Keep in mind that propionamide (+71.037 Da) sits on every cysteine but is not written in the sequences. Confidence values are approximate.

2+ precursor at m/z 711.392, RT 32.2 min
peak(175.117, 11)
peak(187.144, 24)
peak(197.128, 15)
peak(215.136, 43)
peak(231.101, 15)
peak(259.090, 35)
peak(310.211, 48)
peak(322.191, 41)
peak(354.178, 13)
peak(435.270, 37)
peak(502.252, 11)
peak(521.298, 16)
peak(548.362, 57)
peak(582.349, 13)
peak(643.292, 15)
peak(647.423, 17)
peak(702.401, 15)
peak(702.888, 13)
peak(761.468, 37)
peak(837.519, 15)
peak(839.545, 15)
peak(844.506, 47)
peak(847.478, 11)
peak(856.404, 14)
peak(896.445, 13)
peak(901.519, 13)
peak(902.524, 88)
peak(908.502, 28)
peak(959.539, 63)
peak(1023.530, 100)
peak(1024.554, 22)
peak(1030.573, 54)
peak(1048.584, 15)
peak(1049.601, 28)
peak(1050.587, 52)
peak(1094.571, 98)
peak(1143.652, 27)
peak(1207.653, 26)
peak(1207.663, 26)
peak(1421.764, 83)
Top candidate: LTLADM(+15.99)NVLLFR - secure
PTMs: oxidation on M6 | Formula: C64H108N16O18S | Source protein: Glycogen debranching enzyme (agla, A0A8C4DB78) | Taxon: Dicentrarchus labrax | Residues whose order the peaks leave open: L1-T2
What each peak is: 175.117 y1, 322.191 y2, 435.270 y3, 548.362 y4, 647.423 y5, 761.468 y6, 908.502 y7, 1023.530 y8, 1094.571 y9, 1207.653 y10, 215.136 b2, 844.506 y7-CH4SO, 1030.573 y9-CH4SO, 1143.652 y10-CH4SO, 197.128 b2-H2O, 310.211 b3-H2O, 187.144 a2, 702.401 parent-H2O²⁺, 702.888 parent-NH3²⁺

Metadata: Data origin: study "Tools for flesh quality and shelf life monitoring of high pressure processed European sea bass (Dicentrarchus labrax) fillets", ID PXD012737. The sample was obtained from Dicentrarchus labrax. Conditions of this sample: run type: pooled QC. Protein digestion was performed with trypsin. Mass spectrometer: TripleTOF 5600.